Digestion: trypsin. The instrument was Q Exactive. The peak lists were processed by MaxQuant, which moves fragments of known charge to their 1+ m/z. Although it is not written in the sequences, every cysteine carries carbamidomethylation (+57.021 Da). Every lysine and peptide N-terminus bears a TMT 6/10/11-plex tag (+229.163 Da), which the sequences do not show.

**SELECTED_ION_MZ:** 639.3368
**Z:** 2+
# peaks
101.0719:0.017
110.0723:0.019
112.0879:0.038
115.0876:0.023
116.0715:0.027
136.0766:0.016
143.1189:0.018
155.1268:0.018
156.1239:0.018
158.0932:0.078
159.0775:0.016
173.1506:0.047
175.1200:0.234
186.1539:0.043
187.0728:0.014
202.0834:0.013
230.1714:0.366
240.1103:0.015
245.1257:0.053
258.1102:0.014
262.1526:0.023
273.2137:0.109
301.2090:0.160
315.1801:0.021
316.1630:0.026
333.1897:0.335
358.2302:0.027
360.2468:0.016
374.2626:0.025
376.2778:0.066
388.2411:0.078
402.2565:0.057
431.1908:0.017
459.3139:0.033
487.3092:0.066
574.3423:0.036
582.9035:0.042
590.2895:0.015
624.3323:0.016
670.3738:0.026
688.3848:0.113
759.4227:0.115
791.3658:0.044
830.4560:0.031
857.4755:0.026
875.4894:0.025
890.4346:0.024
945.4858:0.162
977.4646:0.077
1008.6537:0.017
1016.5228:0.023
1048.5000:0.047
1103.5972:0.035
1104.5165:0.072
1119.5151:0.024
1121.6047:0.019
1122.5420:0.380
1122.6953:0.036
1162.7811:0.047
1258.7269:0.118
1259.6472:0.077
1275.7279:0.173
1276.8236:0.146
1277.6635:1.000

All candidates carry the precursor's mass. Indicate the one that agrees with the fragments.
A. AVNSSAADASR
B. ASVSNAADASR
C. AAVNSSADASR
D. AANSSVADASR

Candidate B.

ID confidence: 0.99
Peak identities: 112.0879 [imm(R-17)]; 158.0932 [y_1-17]; 175.1200 [y_1]; 230.1714 [tag ion]; 245.1257 [y_2-17]; 258.1102 [AAD internal]; 262.1526 [y_2]; 273.2137 [a_1]; 301.2090 [b_1]; 315.1801 [y_3-18]; 316.1630 [y_3-17]; 333.1897 [y_3]; 360.2468 [a_2]; 388.2411 [b_2]; 431.1908 [y_4-17]; 459.3139 [a_3]; 487.3092 [b_3]; 574.3423 [b_4]; 590.2895 [y_6]; 670.3738 [b_5-18]; 688.3848 [b_5]; 759.4227 [b_6]; 791.3658 [y_8]; 830.4560 [b_7]; 890.4346 [y_9]; 945.4858 [b_8]; 977.4646 [y_10]; 1016.5228 [b_9]; 1277.6635 [precursor]